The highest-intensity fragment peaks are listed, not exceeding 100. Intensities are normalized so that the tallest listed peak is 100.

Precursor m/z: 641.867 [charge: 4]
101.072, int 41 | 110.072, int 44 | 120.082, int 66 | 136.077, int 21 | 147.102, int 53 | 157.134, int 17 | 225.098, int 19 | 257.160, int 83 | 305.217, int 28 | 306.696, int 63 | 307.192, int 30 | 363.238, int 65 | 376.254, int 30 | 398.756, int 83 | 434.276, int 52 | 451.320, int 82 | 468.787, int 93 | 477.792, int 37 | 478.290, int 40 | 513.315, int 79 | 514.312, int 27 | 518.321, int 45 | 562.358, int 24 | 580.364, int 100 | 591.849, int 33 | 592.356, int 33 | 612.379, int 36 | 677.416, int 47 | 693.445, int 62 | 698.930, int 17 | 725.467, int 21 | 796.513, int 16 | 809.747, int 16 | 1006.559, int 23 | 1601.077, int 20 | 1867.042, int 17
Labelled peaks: 451.320 [y1], 580.364 [y2], 693.445 [y3], 376.254 [b1], 513.315 [b2], 257.160 [b2^2], 612.379 [b3], 306.696 [b3^2], 725.467 [b4], 363.238 [b4^2], 796.513 [b5], 398.756 [b5^2], 434.276 [b6^2], 477.792 [b7^2], 591.849 [b9^2], 562.358 [y2-18], 468.787 [b7-18^2], 518.321 [b8-18^2], 101.072 [imm Q], 110.072 [imm H], 120.082 [imm F], 305.217 [cleaved tag], 478.290 [b7^2 M+1], 592.356 [b9^2 M+1]
Best candidate: (tmtpro)-AHVLAASVEQATQNFLEK(tmtpro) (confident)
Mods: a TMTpro tag on the N-terminus and a TMTpro tag on K18
Formula: C102[13C]14H188N26[15N]4O34
Calculated monoisotopic mass: 2563.4255 Da
Backbone bonds with an ion: 11 of 17
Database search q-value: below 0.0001
Protein's organism: Mus musculus
Neutral mass: 2563.439 Da
Residues the ladder does not order: V8-E9, Q10-F15

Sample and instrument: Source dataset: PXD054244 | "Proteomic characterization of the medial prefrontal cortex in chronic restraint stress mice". Taxon: Mus musculus. Recorded for this sample: material: medial prefrontal cortex. The proteins underwent trypsin digestion. Source instrument: Orbitrap Fusion Lumos.